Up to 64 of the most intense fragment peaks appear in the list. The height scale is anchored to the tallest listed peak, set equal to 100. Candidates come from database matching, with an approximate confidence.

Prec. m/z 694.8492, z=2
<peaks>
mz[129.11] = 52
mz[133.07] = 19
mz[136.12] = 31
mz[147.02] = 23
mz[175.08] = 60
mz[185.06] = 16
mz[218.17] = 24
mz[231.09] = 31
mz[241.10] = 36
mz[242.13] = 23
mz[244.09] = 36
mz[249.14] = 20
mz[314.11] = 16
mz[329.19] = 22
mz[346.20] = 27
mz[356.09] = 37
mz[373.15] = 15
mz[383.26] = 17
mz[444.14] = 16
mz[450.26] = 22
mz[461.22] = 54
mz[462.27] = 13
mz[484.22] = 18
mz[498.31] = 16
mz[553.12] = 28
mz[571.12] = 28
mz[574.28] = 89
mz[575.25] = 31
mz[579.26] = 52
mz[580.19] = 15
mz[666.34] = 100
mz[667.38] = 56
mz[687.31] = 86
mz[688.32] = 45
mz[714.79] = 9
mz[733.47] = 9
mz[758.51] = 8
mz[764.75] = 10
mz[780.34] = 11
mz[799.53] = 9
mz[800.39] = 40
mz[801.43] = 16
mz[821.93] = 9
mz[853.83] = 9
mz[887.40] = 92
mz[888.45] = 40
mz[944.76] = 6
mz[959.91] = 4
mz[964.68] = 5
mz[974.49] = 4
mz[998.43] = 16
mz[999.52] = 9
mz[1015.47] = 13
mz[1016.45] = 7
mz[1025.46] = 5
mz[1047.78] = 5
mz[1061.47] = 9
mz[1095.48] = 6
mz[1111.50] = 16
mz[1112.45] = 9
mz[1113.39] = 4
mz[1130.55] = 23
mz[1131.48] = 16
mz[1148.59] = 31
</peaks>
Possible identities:
1. EEDQSLLLDQAK (prob. 70%)
2. EEDQSILLDQAK (prob. 30%)
Leucine and isoleucine cannot be told apart here.
Observed mass: 1387.684 Da
Peak identities under the best match: 147.02 is y1, 218.17 is y2, 346.20 is y3, 461.22 is y4, 574.28 is y5, 687.31 is y6, 800.39 is y7, 887.40 is y8, 1015.47 is y9, 1130.55 is y10, 129.11 is y1-H2O, 329.19 is y3-NH3, 241.10 is b2-H2O, 356.09 is b3-H2O, 484.22 is b4-H2O, 571.12 is b5-H2O, 1025.46 is b9-H2O, 231.09 is a2, 444.14 is y4-NH3 or y8^2, 462.27 is y4 iso1, 575.25 is y5 iso1, 688.32 is y6 iso1, 801.43 is y7 iso1, 888.45 is y8 iso1, 1016.45 is y9 iso1, 1131.48 is y10 iso1

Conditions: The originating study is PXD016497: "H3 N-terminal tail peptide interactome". Organism(s): Xenopus laevis. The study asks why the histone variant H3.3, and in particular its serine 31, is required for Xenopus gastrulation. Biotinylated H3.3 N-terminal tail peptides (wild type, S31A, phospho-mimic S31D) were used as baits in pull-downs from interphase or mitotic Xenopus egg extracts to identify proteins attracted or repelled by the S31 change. Peptides were generated by digestion with trypsin. Acquisition: HCD on Orbitrap Fusion. MS2 resolution: low (0.5 m/z tolerance).